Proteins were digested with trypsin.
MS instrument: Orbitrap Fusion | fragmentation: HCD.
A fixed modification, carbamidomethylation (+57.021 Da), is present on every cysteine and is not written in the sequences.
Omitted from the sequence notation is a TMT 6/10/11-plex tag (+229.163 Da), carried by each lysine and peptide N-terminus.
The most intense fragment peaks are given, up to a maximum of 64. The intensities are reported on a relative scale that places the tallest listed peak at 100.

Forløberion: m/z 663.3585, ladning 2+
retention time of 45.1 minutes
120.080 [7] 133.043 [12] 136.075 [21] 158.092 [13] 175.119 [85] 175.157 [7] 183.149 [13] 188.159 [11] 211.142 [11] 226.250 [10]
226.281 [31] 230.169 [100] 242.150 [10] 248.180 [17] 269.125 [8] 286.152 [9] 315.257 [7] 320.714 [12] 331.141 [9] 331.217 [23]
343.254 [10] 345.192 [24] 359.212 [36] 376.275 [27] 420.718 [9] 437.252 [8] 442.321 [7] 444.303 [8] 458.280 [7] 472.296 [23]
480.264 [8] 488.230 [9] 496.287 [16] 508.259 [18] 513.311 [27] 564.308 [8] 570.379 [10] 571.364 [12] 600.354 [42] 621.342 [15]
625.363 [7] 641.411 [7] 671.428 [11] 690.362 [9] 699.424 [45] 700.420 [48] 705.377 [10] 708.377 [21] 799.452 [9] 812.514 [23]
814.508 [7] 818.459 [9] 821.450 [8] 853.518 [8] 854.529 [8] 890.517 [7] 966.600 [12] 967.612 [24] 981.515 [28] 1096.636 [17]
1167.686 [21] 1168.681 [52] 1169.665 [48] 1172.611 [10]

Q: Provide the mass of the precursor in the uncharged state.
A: A neutral mass of 1324.702 Da follows from (m/z − 1.00728) × 2.

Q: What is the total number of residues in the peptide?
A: Number of residues: 9.

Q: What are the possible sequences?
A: DYISICGLR (0.99)

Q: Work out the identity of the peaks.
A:
C(cam) immonium: 133.043
Y immonium: 136.075
y(1)-NH3: 158.092
y(1): 175.119
tag ion: 230.169
internal ICG: 331.141
b(1): 345.192
a(2): 480.264
y(4)-NH3: 488.230
b(2): 508.259
b(3): 621.342
b(4)-H2O: 690.362
y(6): 705.377
b(4): 708.377
y(7): 818.459
b(5): 821.450
y(8): 981.515

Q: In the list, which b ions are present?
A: b1, b2, b3, b4 and b5.

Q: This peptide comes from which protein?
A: Phospholipase D2 (PLD2, O14939), residues 731 to 739.